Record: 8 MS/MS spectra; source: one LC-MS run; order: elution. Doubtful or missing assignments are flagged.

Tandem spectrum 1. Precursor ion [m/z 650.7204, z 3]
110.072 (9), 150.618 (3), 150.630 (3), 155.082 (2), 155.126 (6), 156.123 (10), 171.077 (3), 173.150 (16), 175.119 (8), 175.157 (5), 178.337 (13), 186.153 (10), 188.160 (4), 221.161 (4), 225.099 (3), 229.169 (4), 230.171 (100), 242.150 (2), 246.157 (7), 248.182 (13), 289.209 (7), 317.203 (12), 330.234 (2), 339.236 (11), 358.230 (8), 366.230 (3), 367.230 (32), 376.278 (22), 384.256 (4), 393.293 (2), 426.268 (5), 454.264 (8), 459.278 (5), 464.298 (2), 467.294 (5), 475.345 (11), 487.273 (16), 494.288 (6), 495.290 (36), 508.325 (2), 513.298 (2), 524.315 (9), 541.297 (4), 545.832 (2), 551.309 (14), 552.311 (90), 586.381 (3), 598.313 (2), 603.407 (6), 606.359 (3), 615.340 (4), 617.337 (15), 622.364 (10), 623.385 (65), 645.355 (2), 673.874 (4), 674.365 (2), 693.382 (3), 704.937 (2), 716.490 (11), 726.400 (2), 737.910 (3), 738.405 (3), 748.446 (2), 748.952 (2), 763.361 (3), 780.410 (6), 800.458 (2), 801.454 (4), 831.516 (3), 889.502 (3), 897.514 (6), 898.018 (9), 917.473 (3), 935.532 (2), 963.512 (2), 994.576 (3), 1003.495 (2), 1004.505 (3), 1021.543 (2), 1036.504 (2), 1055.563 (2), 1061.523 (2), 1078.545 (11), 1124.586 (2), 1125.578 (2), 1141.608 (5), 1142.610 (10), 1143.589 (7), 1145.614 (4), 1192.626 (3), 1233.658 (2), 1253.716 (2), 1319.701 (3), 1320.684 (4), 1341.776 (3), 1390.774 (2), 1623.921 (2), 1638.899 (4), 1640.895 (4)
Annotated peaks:
376.28 y(1)+
475.35 y(2)+
603.41 y(3)+
716.49 y(4)+
831.52 y(5)+
994.58 y(6)+
704.94 y(8)++
748.45 y(9)++
317.20 b(1)+
454.26 b(2)+
541.30 b(3)+
598.31 b(4)+
1233.66 b(7)+
617.34 b(7)++
673.87 b(8)++
737.91 b(9)++
586.38 y(3)-NH3+
551.31 b(6)-NH3++
289.21 a(1)+
426.27 a(2)+
513.30 a(3)+
110.07 Imm-H
230.17 whole tag
748.95 y(9)++ 13C
Potential peptides:
1. [TMT6plex]-SHSGK[TMT6plex]YDLQVK[TMT6plex] isolated at M+1	firm, 99%
PTMs: a TMT 6/10/11-plex tag on the N-terminus, a TMT 6/10/11-plex tag on K5 and a TMT 6/10/11-plex tag on K11; Formula: C79[13C]12H148N19[15N]3O24; Calculated mass: 1948.1350 Da; Bond coverage: 10 of 10; From protein: Myosin-binding protein C, slow-type (MYBPC1, Q00872); Observed mass: 1949.139 Da (M+1 peak)

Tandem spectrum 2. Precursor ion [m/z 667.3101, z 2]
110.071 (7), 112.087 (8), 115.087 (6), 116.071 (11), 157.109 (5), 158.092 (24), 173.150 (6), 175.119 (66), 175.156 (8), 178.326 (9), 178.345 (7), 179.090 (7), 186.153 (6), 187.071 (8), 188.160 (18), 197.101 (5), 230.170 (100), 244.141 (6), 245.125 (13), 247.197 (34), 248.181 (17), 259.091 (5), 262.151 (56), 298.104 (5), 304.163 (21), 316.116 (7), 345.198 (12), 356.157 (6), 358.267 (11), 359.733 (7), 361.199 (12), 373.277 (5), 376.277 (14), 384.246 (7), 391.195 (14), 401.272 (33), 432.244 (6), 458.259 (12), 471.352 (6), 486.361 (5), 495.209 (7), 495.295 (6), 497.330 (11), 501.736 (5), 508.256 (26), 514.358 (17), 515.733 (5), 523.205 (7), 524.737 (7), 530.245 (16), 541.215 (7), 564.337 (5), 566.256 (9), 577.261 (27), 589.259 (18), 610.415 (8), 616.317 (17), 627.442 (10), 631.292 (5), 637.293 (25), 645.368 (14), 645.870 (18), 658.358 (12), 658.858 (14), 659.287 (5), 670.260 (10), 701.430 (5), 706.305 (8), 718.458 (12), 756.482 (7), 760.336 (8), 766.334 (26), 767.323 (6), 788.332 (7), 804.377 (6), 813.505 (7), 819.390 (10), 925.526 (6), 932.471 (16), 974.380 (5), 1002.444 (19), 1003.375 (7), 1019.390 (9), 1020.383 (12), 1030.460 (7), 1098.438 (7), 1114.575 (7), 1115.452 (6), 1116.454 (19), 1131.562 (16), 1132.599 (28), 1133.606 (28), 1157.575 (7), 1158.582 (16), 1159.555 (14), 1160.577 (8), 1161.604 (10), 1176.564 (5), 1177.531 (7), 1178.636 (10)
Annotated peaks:
175.12 y(1)+
304.16 y(2)+
804.38 y(6)+
530.25 b(2)+
659.29 b(3)+
788.33 b(4)+
1030.46 b(6)+
157.11 y(1)-H2O+
158.09 y(1)-NH3+
631.29 a(3)+
760.34 a(4)+
112.09 Imm-R-NH3
230.17 whole tag
Potential peptides:
1. [TMT6plex]-YDEELEER + a sodium ion in place of a proton (+21.982 Da) (site open)	tentative, 40%
Observed mass: 1332.606 Da

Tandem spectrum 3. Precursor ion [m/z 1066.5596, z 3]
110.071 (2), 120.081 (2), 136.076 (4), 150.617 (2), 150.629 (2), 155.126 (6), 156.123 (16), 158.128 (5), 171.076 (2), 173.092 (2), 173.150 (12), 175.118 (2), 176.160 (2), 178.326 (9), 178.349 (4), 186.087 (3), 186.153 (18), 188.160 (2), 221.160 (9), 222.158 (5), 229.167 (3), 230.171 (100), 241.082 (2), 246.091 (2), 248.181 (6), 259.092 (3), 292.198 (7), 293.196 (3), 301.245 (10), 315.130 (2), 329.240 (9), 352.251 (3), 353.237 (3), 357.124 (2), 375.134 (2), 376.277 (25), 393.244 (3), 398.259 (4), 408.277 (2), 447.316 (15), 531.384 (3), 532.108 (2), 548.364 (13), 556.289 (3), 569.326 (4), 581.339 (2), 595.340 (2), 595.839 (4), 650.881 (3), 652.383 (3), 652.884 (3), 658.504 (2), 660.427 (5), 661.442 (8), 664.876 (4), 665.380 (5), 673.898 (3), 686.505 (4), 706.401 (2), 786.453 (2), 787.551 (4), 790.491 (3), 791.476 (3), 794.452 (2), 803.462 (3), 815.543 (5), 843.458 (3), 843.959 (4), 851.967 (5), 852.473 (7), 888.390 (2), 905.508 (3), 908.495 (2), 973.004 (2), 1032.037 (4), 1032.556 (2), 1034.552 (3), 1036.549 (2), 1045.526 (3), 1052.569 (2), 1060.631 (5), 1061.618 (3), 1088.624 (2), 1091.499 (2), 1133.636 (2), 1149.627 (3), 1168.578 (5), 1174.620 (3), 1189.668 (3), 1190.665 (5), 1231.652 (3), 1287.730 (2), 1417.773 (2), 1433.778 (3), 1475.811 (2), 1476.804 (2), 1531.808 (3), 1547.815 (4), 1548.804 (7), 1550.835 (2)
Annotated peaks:
376.28 y(1)+
447.32 y(2)+
548.36 y(3)+
661.44 y(4)+
790.49 y(5)+
329.24 b(1)+
686.51 b(2)+
815.54 b(3)+
408.28 b(3)++
1060.63 b(5)+
1189.67 b(6)+
595.34 b(6)++
794.45 b(9)++
851.97 b(10)++
1045.53 b(13)++
664.88 b(7)-NH3++
843.46 b(10)-NH3++
301.25 a(1)+
658.50 a(2)+
787.55 a(3)+
315.13 int NAE
357.12 int EMN-H2O
375.13 int EMN
230.17 whole tag
595.84 b(6)++ 13C
665.38 b(7)-NH3++ 13C
843.96 b(10)-NH3++ 13C
852.47 b(10)++ 13C
1190.67 b(6)+ 13C
Potential peptides:
1. [TMT6plex]-VK[TMT6plex]EMNERLEDEEEMNAELTAK[TMT6plex] isolated at M+2	good, 95%
PTMs: a TMT 6/10/11-plex tag on the N-terminus, a TMT 6/10/11-plex tag on K2 and a TMT 6/10/11-plex tag on K21; Formula: C126[13C]12H230N31[15N]3O47S2; Calculated mass: 3194.6408 Da; Bond coverage: 13 of 20; Observed mass: 3196.657 Da (M+2 peak)

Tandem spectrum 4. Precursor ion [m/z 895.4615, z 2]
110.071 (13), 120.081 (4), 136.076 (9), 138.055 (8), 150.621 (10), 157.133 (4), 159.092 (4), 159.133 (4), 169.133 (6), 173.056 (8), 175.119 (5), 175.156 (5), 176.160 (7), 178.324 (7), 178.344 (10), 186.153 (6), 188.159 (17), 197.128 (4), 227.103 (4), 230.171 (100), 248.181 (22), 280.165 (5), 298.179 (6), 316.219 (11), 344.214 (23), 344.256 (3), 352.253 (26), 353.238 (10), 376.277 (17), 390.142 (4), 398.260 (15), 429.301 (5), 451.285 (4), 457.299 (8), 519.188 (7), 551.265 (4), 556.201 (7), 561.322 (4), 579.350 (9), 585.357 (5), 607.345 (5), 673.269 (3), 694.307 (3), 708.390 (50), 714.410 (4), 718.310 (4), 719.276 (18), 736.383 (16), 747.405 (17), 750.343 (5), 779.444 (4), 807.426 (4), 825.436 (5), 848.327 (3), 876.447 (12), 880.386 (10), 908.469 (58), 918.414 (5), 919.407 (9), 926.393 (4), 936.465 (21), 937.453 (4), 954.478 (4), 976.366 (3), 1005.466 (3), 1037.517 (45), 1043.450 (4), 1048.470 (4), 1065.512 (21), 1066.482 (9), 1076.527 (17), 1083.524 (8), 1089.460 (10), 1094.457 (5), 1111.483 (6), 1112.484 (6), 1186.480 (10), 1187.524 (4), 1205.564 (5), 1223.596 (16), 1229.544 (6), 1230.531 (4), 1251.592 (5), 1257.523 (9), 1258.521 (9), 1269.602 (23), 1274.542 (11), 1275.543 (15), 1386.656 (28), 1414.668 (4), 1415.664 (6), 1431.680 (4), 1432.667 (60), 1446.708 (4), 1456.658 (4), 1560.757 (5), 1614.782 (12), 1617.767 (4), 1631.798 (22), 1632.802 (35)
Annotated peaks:
376.28 y(1)+
1076.53 y(6)+
1205.56 y(7)+
1446.71 y(9)+
344.21 b(1)+
457.30 b(2)+
585.36 b(3)+
714.41 b(4)+
936.47 b(6)+
1065.51 b(7)+
1251.59 b(8)+
1414.67 b(9)+
708.39 y(3)-NH3+
1048.47 b(7)-NH3+
316.22 a(1)+
429.30 a(2)+
908.47 a(6)+
1037.52 a(7)+
1223.60 a(8)+
1386.66 a(9)+
136.08 Imm-Y
159.09 Imm-W
230.17 whole tag
1415.66 b(9)+ 13C
Potential peptides:
1. [TMT6plex]-NLQEAEEWYK[TMT6plex] and a sodium ion in place of a proton (+21.982 Da), position not fixed by the fragments	good, 90%
Observed mass: 1788.908 Da

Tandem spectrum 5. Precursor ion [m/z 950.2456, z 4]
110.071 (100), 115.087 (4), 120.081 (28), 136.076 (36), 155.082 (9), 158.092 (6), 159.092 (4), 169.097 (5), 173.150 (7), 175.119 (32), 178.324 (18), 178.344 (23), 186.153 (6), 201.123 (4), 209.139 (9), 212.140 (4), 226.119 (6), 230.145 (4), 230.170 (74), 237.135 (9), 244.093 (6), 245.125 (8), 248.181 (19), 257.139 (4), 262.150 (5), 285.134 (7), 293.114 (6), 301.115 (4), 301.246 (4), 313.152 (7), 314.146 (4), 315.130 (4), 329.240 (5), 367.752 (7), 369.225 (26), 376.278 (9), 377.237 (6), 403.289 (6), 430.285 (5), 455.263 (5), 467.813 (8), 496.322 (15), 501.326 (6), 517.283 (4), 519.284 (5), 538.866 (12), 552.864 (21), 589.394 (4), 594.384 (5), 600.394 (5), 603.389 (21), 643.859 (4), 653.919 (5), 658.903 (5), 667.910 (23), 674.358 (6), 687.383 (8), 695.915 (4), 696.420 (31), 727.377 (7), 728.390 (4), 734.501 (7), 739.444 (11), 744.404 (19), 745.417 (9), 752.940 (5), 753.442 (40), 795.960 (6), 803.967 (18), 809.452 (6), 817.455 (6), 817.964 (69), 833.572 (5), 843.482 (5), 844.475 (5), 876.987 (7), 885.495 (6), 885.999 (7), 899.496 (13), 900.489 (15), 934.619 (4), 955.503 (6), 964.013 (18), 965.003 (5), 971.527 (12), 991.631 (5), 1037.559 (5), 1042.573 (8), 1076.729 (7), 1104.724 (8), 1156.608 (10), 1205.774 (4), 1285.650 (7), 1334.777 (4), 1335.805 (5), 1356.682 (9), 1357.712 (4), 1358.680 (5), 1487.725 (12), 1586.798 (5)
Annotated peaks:
175.12 y(1)+
262.15 y(2)+
519.28 y(5)+
687.38 y(7)+
744.40 y(8)+
843.48 y(9)+
900.49 y(10)+
971.53 y(11)+
1042.57 y(12)+
1156.61 y(13)+
1285.65 y(14)+
1356.68 y(15)+
1487.73 y(16)+
1586.80 y(17)+
377.24 b(1)+
734.50 b(2)+
367.75 b(2)++
833.57 b(3)+
934.62 b(4)+
467.81 b(4)++
991.63 b(5)+
496.32 b(5)++
1104.72 b(6)+
552.86 b(6)++
1205.77 b(7)+
603.39 b(7)++
667.91 b(8)++
696.42 b(9)++
753.44 b(10)++
817.96 b(11)++
899.50 b(12)++
964.01 b(13)++
1037.56 b(14)++
158.09 y(1)-NH3+
245.13 y(2)-NH3+
727.38 y(8)-NH3+
594.38 b(7)-H2O++
658.90 b(8)-H2O++
809.45 b(11)-NH3++
955.50 b(13)-NH3++
1076.73 a(6)+
155.08 int GP
169.10 int PA
201.12 int VT
209.14 int HV-CO
226.12 int GPA
237.14 int HV
244.09 int NE
257.14 int FH-CO
285.13 int FH
293.11 int EY
301.12 int EGN
313.15 int GPAS
314.15 int NAAG
315.13 int AEN
110.07 Imm-H
120.08 Imm-F
136.08 Imm-Y
230.17 whole tag
Potential peptides:
1. [TMT6plex]-FK[TMT6plex]VTGLTEGNEYEFHVMAENAAGVGPASGISR isolated at M+1	firm, 99%
PTMs: a TMT 6/10/11-plex tag on the N-terminus and a TMT 6/10/11-plex tag on K2; Formula: C162[13C]8H264N42[15N]2O52S; Calculated mass: 3795.9296 Da; Bond coverage: 28 of 31; From protein: Titin (TTN, Q8WZ42); Observed mass: 3796.953 Da (M+1 peak)

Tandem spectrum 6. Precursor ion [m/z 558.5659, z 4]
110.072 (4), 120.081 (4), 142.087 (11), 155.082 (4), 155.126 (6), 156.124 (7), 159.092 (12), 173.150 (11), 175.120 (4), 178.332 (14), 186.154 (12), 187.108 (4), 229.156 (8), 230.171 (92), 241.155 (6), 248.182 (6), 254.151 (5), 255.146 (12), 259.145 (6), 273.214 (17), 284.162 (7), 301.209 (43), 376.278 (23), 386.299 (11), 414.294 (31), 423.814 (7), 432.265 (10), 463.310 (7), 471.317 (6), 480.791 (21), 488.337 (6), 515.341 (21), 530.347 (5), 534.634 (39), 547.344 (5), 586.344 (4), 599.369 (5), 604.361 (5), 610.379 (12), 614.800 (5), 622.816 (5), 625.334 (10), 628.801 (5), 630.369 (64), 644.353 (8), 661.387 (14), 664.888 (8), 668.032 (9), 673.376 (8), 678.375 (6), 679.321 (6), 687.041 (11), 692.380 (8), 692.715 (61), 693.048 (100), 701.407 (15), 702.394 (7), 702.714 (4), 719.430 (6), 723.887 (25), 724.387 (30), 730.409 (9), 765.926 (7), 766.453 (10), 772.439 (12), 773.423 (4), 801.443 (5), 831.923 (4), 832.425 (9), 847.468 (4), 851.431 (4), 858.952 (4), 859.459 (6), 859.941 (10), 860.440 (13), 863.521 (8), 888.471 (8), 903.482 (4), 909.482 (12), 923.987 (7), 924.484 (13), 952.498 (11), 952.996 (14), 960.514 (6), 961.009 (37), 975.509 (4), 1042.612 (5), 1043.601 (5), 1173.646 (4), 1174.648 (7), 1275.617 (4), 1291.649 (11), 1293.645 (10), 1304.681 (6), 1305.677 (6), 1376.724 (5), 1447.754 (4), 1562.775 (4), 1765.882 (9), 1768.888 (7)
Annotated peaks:
376.28 y(1)+
423.81 y(3)++
488.34 y(4)++
599.37 y(6)++
664.89 y(7)++
730.41 y(8)++
765.93 y(9)++
801.44 y(10)++
534.63 y(10)+++
858.95 y(11)++
909.48 y(12)++
644.35 y(13)+++
301.21 b(1)+
414.29 b(2)+
515.34 b(3)+
630.37 b(4)+
701.41 b(5)+
772.44 b(6)+
903.48 b(7)+
273.21 a(1)+
386.30 a(2)+
230.17 whole tag
859.46 y(11)++ 13C
Potential peptides:
1. [TMT6plex]-AITDAAMMAEELK[TMT6plex]K[TMT6plex], carrying a sodium ion in place of a proton (+21.982 Da) at an undetermined site	good, 90%
Observed mass: 2230.234 Da

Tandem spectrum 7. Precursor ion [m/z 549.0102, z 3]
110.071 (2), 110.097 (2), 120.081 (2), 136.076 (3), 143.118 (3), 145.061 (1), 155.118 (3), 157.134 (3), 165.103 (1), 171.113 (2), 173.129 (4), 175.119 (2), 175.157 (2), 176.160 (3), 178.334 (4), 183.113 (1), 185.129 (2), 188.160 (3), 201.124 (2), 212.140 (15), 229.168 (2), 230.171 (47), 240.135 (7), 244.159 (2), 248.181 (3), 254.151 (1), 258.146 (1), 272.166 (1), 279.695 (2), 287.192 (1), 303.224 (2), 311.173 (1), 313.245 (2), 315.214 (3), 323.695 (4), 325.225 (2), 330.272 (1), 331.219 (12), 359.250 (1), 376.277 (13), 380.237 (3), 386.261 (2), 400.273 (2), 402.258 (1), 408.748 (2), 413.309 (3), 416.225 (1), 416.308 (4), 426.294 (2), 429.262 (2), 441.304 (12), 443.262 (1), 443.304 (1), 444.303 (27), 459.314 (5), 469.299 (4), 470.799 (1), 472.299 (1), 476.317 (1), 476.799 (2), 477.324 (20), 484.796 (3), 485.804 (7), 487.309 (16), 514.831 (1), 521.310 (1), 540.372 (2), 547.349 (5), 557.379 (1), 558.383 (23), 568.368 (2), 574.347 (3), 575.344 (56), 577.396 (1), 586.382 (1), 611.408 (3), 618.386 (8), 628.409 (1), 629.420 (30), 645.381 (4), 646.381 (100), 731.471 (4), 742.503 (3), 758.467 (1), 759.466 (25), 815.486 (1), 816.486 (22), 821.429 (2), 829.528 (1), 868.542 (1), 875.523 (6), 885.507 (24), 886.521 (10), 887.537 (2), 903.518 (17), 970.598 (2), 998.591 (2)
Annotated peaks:
376.28 y(1)+
459.31 y(2)+
558.38 y(3)+
279.70 y(3)++
629.42 y(4)+
315.21 y(4)++
742.50 y(5)+
331.22 b(1)+
444.30 b(2)+
575.34 b(3)+
646.38 b(4)+
759.47 b(5)+
816.49 b(6)+
903.52 b(7)+
359.25 y(1)-NH3+
441.30 y(2)-H2O+
540.37 y(3)-H2O+
611.41 y(4)-H2O+
868.54 y(7)-H2O+
426.29 b(2)-H2O+
885.51 b(7)-H2O+
998.59 b(8)-H2O+
303.22 a(1)+
416.31 a(2)+
547.35 a(3)+
618.39 a(4)+
731.47 a(5)+
875.52 a(7)+
143.12 int LG-CO
145.06 int GS
155.12 int VT[Dehydrated]-CO
157.13 int AL-CO
165.10 int VT[Dehydrated]-H2O
171.11 int LG
173.13 int SL-CO
183.11 int VT[Dehydrated]
185.13 int AL
201.12 int SL
240.14 int LGS-H2O
254.15 int AVT[Dehydrated]
258.15 int LGS
230.17 whole tag
Potential peptides:
1. [TMT6plex]-TLMALGSLAVT[Dehydrated]K[TMT6plex]	good, 85%
PTMs: a TMT 6/10/11-plex tag on the N-terminus, dehydration on T11 and a TMT 6/10/11-plex tag on K12; Formula: C69[13C]8H135N15[15N]2O19S; Calculated mass: 1644.0050 Da; Bond coverage: 11 of 11; From protein: Transgelin (TAGLN, Q01995); Observed mass: 1644.009 Da

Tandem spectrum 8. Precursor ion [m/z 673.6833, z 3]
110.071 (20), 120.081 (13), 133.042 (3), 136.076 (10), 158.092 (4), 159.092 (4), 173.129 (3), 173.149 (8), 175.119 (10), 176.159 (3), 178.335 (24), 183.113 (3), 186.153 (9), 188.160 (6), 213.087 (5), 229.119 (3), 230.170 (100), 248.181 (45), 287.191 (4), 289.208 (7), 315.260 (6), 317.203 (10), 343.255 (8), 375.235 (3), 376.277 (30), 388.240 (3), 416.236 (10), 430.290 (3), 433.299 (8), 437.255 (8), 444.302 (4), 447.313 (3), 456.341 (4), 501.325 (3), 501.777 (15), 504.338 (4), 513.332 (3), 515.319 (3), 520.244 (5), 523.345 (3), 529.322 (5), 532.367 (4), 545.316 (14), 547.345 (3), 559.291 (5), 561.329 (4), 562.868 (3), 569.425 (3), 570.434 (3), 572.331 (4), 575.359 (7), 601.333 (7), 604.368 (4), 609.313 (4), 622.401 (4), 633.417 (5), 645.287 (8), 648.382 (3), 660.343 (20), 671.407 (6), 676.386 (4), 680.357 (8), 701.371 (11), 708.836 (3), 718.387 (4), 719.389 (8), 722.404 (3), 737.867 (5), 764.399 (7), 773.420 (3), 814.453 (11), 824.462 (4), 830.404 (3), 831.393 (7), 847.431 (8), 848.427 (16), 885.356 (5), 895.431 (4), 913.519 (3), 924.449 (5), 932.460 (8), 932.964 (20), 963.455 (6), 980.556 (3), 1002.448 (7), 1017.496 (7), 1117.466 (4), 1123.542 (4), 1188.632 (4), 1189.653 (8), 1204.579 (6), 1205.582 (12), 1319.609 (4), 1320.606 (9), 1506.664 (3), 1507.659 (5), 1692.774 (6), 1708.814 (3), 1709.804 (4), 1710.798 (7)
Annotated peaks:
376.28 y(1)+
504.34 y(2)+
501.78 y(6)++
559.29 y(7)++
680.36 y(9)++
737.87 y(10)++
317.20 b(1)+
430.29 b(2)+
545.32 b(3)+
660.34 b(4)+
773.42 b(5)+
1017.50 b(7)+
289.21 a(1)+
136.08 Imm-Y
230.17 whole tag
Potential peptides:
1. [TMT6plex]-SIDDLEDELYAQK[TMT6plex] with a sodium ion in place of a proton (+21.982 Da); the site is not settled	good, 90%
From protein: Tropomyosin alpha-1 chain (TPM1, P09493); Observed mass: 2018.028 Da

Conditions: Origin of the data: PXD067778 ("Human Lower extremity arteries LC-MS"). The sample was taken from Homo sapiens. Recorded for this sample: material: lower extremity artery. Proteins were proteolysed with trypsin. The fragmentation method was HCD, and the measurements were made on TripleTOF 5600.